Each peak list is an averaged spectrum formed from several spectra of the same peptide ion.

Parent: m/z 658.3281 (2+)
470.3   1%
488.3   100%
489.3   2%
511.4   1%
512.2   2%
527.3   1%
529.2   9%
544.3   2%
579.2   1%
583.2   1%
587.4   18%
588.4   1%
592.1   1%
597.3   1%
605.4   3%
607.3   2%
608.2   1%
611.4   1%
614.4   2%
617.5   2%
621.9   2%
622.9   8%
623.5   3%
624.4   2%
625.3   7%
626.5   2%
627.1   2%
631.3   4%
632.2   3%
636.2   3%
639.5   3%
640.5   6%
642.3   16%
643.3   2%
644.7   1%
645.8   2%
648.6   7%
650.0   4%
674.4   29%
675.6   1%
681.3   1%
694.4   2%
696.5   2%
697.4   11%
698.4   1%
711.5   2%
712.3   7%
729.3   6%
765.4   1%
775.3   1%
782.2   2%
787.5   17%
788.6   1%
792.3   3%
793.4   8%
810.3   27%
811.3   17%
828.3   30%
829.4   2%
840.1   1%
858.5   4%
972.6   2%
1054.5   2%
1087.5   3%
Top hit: DLDNALSVPTDR
Estimated probability: 0.99
PTMs: none; Calculated monoisotopic mass: 1314.6416 Da; Cleavages seen: 7 of 11; Order taken from the database: D1-L2, P9-R12
Ions assigned: 488.3 = y4; 587.4 = y5 +V; 674.4 = y6 +S; 787.5 = y7 +L; 858.5 = y8 +A; 972.6 = y9 +N; 1087.5 = y10 +D; 544.3 = y10++; 529.2 = b5; 642.3 = b6 +L; 729.3 = b7 +S; 828.3 = b8 +V; 512.2 = b5-NH3; 625.3 = b6-NH3; 712.3 = b7-NH3; 810.3 = b8-H2O; 489.3 = y4 isotope; 588.4 = y5 isotope; 643.3 = b6 isotope; 675.6 = y6 isotope; 788.6 = y7 isotope; 811.3 = b8-H2O isotope; 829.4 = b8 isotope

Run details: Taxonomy: Schizosaccharomyces pombe. The peptide ions were fragmented by CID. Expect fragment mass errors of up to 0.5 m/z.